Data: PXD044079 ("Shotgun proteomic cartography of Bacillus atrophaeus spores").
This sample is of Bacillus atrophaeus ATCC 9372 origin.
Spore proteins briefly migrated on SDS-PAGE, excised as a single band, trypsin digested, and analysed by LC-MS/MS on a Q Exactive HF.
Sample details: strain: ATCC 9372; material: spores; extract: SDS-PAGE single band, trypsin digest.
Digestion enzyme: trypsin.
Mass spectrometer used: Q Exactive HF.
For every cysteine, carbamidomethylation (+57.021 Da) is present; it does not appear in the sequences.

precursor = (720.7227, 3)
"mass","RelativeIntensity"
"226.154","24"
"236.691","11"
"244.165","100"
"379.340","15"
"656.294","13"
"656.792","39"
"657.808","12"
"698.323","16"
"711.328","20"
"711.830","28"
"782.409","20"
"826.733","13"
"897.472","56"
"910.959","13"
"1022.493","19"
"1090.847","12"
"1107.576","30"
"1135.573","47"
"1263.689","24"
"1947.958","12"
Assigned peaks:
  244.165 y2
  897.472 y8
  1022.493 b9
  1135.573 b10
  1263.689 b11
  226.154 y2-H2O
  782.409 y7-H2O
  1107.576 a10
Best match: (pyro)-QQRPSLNQSIKPQNQSVPK [0.60]
Precursor neutral mass: 2159.146 Da